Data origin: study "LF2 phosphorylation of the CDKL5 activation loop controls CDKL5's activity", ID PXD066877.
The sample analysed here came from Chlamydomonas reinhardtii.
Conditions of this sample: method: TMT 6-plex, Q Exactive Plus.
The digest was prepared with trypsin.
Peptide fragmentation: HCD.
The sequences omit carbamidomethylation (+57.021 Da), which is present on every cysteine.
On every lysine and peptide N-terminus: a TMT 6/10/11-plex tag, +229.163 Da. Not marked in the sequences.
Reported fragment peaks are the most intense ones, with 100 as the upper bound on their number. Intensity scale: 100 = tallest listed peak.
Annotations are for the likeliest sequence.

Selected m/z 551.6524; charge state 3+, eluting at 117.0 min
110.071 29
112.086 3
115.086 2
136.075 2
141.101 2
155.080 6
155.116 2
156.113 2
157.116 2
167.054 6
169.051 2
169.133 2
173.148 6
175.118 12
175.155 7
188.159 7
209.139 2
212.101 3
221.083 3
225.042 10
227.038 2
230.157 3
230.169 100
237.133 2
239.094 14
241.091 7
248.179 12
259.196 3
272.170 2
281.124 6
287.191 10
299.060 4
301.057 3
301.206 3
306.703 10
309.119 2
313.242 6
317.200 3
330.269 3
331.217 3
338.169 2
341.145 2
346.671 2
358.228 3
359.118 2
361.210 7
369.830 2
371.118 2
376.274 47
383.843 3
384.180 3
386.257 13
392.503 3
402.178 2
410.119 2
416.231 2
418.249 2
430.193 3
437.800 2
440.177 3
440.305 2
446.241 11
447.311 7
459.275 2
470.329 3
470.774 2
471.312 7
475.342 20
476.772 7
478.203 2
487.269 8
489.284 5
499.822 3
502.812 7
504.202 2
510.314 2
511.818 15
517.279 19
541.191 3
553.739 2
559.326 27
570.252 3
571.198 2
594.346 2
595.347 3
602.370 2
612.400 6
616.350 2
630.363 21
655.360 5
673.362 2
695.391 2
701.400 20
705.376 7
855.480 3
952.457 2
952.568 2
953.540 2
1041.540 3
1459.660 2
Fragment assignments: y1+ (376.274) | y2+ (475.342) | y3+ (612.400) | y3++ (306.703) | y7++ (476.772) | b1+ (331.217) | b3+ (559.326) | b4+ (630.363) | b5+ (701.400) | b7+ (855.480) | b9+ (1041.540) | a4+ (602.370) | int PGG (212.101) | int PGGE (341.145) | int PGGEH (478.203) | imm. H (110.071) | cleaved tag (230.169)
Ranked matches:
* TLDAAPGGEHVK | high
Mods: only the fixed ones
Monoisotopic mass: 1651.9299 Da
Precursor mass error: +3.3 ppm
From protein: Pyruvate kinase (CHLRE_05g234700v5, A0A2K3DST4)
Measured neutral mass: 1651.935 Da
Order taken from the database: L2-D3, P6-G7, G8-E9